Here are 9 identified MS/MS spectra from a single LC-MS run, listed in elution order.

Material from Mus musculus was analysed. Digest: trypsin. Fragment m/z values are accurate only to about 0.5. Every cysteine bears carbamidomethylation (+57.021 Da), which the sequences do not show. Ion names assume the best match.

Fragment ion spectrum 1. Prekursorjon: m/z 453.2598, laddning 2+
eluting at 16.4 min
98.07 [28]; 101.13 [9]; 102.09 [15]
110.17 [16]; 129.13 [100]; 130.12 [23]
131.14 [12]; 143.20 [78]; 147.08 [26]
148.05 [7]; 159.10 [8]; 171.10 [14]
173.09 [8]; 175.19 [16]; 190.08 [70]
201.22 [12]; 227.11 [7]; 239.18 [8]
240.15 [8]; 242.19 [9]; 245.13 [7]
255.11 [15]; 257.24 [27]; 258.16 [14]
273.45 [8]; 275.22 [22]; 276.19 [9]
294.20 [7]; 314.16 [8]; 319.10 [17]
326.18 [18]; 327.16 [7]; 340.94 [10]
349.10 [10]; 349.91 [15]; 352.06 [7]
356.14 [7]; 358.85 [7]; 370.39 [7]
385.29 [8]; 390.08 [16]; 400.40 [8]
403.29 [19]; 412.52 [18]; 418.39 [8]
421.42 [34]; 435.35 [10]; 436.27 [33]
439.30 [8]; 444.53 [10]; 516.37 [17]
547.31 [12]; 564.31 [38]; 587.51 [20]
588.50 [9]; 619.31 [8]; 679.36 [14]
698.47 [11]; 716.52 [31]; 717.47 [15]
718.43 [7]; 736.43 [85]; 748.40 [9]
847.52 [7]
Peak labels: y1+ = 147.08 | y2+ = 275.22 | y3+ = 403.29 | y4+ = 516.37 | y5+ = 587.51 | y5++ = 294.20 | y6+ = 716.52 | y6++ = 358.85 | b1+ = 190.08 | b2+ = 319.10 | b3+ = 390.08 | y1-H2O+ = 129.13 | y2-H2O+ = 257.24 | y3-H2O+ = 385.29 | y6-H2O+ = 698.47 | prec-H2O++ = 444.53 | y5+ isotope = 588.50 | y6+ isotope = 717.47
Best hit: (ac)-M(ox)EAIKKK (99%)

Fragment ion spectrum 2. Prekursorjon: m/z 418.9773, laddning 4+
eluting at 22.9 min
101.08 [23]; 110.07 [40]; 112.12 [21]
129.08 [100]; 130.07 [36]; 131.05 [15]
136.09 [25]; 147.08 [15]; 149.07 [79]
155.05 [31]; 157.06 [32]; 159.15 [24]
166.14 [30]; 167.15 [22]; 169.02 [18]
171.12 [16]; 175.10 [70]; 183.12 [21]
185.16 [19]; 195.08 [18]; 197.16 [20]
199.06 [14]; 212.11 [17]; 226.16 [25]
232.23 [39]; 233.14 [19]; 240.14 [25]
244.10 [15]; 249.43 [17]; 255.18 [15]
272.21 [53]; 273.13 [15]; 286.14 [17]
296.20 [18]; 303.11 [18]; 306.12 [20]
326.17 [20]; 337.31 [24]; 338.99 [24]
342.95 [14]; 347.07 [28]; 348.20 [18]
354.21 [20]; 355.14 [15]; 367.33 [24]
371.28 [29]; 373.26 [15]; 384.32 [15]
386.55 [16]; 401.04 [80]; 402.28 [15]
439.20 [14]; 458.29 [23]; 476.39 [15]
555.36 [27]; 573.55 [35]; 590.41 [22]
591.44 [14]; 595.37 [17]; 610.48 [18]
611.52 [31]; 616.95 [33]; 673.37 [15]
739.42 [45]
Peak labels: y1+ = 175.10 | y3+ = 371.28 | y4+ = 458.29 | y5+ = 555.36 | y10++ = 573.55 | y11++ = 616.95 | y1-H2O+ = 157.06 | b2-NH3+ = 240.14 | b3-H2O+ = 326.17 | a1+ = 101.08 | imm H = 110.07
Best hit: QQSPSPIRHSPSPVR (90%)

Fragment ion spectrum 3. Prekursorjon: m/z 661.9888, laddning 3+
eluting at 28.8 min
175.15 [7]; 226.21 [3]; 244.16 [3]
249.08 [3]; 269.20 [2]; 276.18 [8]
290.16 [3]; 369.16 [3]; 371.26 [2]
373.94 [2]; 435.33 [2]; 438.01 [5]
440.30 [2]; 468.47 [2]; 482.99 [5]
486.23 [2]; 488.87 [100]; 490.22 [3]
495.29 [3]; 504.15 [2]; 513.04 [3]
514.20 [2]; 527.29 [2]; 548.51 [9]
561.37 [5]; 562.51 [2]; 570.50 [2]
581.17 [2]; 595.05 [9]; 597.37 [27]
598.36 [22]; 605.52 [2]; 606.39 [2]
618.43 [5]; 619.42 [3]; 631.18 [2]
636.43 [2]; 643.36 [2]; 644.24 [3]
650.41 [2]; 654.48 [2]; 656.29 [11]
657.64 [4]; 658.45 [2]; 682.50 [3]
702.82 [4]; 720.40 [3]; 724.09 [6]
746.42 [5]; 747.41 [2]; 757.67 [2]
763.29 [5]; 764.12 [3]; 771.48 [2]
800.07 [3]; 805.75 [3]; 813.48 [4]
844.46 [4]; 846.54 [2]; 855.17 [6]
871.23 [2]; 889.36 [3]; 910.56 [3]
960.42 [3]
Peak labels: y1+ = 175.15 | y2+ = 276.18 | y10++ = 548.51 | y13+++ = 488.87 | b7+ = 889.36 | b8+ = 960.42 | prec-H2O+++ = 656.29
Best hit: EFEDPRDAPPPTRAETR (90%)

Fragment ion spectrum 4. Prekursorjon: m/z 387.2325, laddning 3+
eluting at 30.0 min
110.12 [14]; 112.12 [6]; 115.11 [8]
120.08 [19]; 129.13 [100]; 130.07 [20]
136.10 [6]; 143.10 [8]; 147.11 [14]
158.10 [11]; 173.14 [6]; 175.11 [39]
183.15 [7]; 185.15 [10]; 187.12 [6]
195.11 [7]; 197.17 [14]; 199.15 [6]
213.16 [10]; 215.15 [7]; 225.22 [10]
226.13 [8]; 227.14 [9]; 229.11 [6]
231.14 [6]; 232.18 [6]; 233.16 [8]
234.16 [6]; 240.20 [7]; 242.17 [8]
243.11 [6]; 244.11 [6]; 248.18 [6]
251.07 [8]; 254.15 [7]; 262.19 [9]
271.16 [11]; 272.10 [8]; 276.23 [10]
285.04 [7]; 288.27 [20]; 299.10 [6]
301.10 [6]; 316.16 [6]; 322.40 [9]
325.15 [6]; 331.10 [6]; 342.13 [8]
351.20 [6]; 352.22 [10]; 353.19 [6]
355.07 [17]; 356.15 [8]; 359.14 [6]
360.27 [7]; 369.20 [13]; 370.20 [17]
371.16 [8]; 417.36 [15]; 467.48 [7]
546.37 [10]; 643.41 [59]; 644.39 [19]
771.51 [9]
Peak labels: y1+ = 175.11 | y2+ = 288.27 | y3+ = 417.36 | y4+ = 546.37 | y5+ = 643.41 | y5++ = 322.40 | y6+ = 771.51 | b2+ = 242.17 | b2-NH3+ = 225.22 | imm F = 120.08 | y5+ isotope = 644.39
Best hit: KIFKPEELR (99%)

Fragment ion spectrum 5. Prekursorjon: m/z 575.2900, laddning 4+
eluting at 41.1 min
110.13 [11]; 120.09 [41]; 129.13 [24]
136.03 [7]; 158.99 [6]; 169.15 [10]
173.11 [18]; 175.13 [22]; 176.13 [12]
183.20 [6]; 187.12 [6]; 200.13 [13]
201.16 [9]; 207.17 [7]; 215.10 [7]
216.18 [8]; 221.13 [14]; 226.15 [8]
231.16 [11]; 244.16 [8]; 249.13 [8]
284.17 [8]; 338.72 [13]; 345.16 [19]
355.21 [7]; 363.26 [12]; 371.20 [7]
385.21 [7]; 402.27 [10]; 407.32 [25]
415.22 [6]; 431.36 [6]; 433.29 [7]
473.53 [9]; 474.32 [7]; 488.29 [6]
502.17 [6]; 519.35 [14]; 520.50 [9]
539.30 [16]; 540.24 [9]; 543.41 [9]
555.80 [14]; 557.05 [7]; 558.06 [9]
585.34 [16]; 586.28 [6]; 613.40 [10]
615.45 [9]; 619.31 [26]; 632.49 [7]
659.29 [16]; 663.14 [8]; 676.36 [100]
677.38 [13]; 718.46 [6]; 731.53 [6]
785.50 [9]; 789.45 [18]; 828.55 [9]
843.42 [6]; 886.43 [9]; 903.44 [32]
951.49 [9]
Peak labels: y1+ = 175.13 | y3+ = 402.27 | y4+ = 539.30 | y5+ = 676.36 | y5++ = 338.72 | y10++ = 613.40 | b4+ = 519.35 | b8++ = 431.36 | y3-NH3+ = 385.21 | b4-NH3+ = 502.17 | b8-H2O+ = 843.42 | a2+ = 207.17 | a3+ = 363.26 | y9++ or y15-H2O+++ = 555.80 | imm H = 110.13 | imm F = 120.09 | y5+ isotope = 677.38
Best hit: SFRQPGTSLVDADTFHHQVR (99%)

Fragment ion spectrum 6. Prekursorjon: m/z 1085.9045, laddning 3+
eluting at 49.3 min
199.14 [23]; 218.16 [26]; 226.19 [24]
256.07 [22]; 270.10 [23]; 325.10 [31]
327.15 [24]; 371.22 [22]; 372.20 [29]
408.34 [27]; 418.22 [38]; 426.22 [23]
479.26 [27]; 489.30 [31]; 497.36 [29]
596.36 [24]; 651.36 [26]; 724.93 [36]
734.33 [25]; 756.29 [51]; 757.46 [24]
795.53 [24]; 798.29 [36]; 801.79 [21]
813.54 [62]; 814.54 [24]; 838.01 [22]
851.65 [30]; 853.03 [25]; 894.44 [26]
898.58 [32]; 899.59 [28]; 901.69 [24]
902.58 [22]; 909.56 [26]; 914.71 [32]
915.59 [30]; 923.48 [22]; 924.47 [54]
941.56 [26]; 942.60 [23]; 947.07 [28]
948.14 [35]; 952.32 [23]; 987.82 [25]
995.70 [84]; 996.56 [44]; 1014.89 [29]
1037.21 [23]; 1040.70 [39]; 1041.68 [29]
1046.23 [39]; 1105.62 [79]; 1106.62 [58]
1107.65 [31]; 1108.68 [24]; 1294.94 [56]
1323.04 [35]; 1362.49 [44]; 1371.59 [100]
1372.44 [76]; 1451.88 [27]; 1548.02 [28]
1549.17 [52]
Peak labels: y2+ = 218.16 | y4+ = 418.22 | y5+ = 489.30 | y8+ = 756.29 | y9+ = 813.54 | y10+ = 941.56 | y11+ = 1040.70 | y22++ = 1046.23 | y28++ = 1323.04 | y29++ = 1371.59 | y29+++ = 914.71 | b3+ = 270.10 | b4+ = 327.15 | b10+ = 894.44 | y9-H2O+ = 795.53 | y22-H2O++ = 1037.21 | b6-H2O+ = 497.36 | b8-H2O+ = 651.36 | b18-H2O++ = 851.65 | y10-H2O+ or a11+ = 923.48 | y8+ isotope = 757.46 | y9+ isotope = 814.54 | y11+ isotope = 1041.68
Best hit: APTGSTPGPQGTLPARETPAGTAVVQGPGLAAEAK (90%)

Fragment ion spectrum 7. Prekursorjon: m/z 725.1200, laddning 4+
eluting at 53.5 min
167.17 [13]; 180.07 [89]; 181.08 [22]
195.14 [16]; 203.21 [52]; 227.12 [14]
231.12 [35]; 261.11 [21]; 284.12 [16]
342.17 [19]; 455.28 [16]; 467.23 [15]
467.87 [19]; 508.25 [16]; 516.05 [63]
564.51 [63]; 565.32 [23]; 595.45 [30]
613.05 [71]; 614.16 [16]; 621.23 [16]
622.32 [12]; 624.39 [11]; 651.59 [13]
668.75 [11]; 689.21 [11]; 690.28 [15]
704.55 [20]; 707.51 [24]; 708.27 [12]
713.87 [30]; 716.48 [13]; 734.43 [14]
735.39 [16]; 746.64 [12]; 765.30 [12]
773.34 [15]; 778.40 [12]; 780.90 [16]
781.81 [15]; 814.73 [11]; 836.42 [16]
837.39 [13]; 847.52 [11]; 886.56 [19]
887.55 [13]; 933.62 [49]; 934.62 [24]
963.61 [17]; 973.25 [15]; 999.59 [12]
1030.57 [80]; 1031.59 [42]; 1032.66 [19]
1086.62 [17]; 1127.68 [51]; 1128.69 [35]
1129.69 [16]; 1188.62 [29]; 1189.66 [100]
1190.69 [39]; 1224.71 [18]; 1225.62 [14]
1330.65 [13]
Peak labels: y7+ = 836.42 | y8+ = 933.62 | y9+ = 1030.57 | y9++ = 516.05 | y10+ = 1127.68 | y10++ = 564.51 | y11+ = 1224.71 | y11++ = 613.05 | b2+ = 231.12 | b15++ = 780.90 | b3-H2O+ = 342.17 | b11-H2O+ = 1188.62 | a2+ = 203.21 | y10+ isotope = 1128.69 | y11+ isotope = 1225.62
Best hit: TEEDLSLPHPSAPEGLPPPPPKETFSK (90%)

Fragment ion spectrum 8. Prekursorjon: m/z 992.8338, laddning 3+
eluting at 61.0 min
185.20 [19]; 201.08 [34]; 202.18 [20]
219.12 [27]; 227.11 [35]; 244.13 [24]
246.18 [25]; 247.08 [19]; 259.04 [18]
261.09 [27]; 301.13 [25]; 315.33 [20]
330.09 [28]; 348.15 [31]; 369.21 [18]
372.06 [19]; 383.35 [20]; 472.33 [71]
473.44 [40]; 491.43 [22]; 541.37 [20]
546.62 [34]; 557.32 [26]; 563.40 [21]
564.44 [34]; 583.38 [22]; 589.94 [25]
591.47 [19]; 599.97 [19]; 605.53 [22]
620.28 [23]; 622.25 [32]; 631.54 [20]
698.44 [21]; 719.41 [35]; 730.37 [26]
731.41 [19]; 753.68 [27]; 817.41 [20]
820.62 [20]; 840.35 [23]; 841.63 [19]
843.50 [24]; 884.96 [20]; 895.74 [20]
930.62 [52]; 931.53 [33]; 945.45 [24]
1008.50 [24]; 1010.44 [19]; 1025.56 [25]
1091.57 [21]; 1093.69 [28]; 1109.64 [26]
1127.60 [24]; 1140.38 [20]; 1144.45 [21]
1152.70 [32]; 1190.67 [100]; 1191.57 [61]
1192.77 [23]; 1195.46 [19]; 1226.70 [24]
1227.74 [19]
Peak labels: y2+ = 246.18 | y4+ = 472.33 | y6+ = 730.37 | y7+ = 843.50 | y8+ = 930.62 | y9+ = 1093.69 | y10+ = 1190.67 | y18++ = 1025.56 | b8+ = 840.35 | b11+ = 1127.60 | b11++ = 564.44 | b12+ = 1226.70 | y5-H2O+ = 583.38 | b10-H2O+ = 1008.50 | b11-H2O+ = 1109.64 | y8+ isotope = 931.53 | y10+ isotope = 1191.57 | b12+ isotope = 1227.74
Best hit: VAHDSSKDSVTVFVSNLPYSIEEPEVK (90%)

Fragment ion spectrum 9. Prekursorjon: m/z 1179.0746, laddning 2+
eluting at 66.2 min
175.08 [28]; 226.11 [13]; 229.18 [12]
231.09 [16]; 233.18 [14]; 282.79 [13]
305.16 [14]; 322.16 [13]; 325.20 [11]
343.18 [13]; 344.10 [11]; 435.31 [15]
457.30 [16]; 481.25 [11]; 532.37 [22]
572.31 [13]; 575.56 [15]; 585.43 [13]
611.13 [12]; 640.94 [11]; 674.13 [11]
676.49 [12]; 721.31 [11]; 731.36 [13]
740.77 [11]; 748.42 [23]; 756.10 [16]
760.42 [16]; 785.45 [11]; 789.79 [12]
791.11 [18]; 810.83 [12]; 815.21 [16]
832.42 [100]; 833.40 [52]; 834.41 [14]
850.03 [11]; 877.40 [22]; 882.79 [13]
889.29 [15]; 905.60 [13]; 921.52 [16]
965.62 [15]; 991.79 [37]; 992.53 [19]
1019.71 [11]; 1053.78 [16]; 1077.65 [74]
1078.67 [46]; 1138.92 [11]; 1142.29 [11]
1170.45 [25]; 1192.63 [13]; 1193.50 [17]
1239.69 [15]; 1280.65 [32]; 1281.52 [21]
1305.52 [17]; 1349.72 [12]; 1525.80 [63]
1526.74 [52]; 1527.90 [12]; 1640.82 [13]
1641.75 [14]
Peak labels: y1+ = 175.08 | y2+ = 322.16 | y3+ = 435.31 | y6+ = 748.42 | y7+ = 877.40 | y9+ = 1077.65 | y10+ = 1192.63 | y11+ = 1305.52 | y13+ = 1525.80 | y14+ = 1640.82 | y17++ = 991.79 | b4+ = 532.37 | b7+ = 832.42 | b8+ = 889.29 | b11+ = 1280.65 | b11++ = 640.94 | b12++ = 676.49 | y2-NH3+ = 305.16 | y6-NH3+ = 731.36 | b7-NH3+ = 815.21 | a2+ = 233.18 | b7+ isotope = 833.40 | y9+ isotope = 1078.67 | b11+ isotope = 1281.52 | y13+ isotope = 1526.74 | y14+ isotope = 1641.75
Best hit: IFDRNADGYIDAEELAEIFR (99%)